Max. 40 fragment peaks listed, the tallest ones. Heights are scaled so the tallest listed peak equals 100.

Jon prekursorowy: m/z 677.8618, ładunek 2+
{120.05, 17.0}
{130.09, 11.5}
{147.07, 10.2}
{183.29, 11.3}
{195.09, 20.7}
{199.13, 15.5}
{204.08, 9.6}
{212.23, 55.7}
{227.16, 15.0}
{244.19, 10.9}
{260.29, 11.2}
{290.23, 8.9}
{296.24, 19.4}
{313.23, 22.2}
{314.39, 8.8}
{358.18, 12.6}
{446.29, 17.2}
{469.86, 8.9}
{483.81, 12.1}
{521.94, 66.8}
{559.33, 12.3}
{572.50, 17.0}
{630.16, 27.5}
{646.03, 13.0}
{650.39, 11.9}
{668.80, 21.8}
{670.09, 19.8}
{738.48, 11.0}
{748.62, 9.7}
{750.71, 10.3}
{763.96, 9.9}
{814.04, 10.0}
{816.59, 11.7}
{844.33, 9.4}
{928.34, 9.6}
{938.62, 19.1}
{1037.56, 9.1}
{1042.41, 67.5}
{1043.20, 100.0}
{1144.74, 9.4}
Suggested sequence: NPTPESVAIGELK
Conf.: 0.99
Alternative assignments: none found
Formula: C59H99N15O21
Calculated monoisotopic mass: 1353.7140 Da
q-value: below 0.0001
Protein's organism: Homo sapiens
Stretches of unproven order: N1-P2, P4-E5, S6-A8, G10-E11
Marked peaks:
mz,ion
130.09,y1-NH3
147.07,y1
195.09,b2-NH3
212.23,b2
260.29,y2
296.24,b3-NH3
313.23,b3
446.29,y4
521.94,y10^2
559.33,y5
572.50,y11^2
668.80,p-H2O^2
816.59,y8
1042.41,y10

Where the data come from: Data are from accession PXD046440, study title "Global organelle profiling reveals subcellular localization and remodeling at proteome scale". Species in the dataset: Homo sapiens and Human coronavirus OC43. The study maps the subcellular location of human proteins by immuno-capture of organelles and subcellular structures from HEK293 cells carrying CRISPR-introduced endogenous tags, followed by mass spectrometry. It also profiles how protein localization changes after infection with coronavirus OC43. A centrifugation-based nuclear/organelle/cytosol fractionation complements the immunoprecipitations. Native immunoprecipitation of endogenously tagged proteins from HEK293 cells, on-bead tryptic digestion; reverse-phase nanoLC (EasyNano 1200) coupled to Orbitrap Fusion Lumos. The sample: strain: HEK293; material: cells. Digested with trypsin. Peptides were fragmented with HCD and the spectra were recorded on Orbitrap Fusion Lumos. Fragment m/z values are accurate only to about 0.5.